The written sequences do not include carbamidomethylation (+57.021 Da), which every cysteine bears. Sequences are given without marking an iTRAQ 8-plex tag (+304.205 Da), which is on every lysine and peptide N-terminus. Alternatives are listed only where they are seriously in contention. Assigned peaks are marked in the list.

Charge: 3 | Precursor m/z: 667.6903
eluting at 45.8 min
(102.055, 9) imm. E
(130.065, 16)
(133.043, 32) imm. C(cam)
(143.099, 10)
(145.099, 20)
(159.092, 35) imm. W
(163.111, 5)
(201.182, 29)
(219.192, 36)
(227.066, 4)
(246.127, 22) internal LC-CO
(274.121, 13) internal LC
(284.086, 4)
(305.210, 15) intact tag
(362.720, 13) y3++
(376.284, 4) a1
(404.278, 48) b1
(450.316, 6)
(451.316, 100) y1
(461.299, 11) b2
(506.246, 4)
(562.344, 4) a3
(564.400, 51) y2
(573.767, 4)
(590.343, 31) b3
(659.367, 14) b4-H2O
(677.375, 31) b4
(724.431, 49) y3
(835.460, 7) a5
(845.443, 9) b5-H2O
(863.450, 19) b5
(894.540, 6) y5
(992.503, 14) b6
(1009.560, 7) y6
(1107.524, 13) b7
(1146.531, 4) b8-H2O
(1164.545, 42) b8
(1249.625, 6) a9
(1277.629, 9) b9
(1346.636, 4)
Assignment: VGESWEDGLCLK
Est. probability: 0.99
Modified residues: only the fixed ones
Formula: C74[13C]14H141N21[15N]2O27S
Share of listed intensity explained: 81%
Backbone bonds with an ion: 11 of 11
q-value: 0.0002
Residues the ladder does not order: none

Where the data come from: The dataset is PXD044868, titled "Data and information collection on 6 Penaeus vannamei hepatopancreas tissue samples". Source organism: Penaeus vannamei. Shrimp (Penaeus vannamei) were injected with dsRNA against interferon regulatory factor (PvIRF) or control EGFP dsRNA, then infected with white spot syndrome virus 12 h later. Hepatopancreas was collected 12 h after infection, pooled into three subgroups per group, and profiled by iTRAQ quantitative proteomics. Hepatopancreas protein extraction, iTRAQ labelling of pooled subgroups (3 per group), LC-MS/MS on a Q Exactive HF. Sample details: material: hepatopancreas; treatment: white spot syndrome virus infection; time: 12 h post infection. The proteins were cleaved with trypsin. Measured on Q Exactive HF.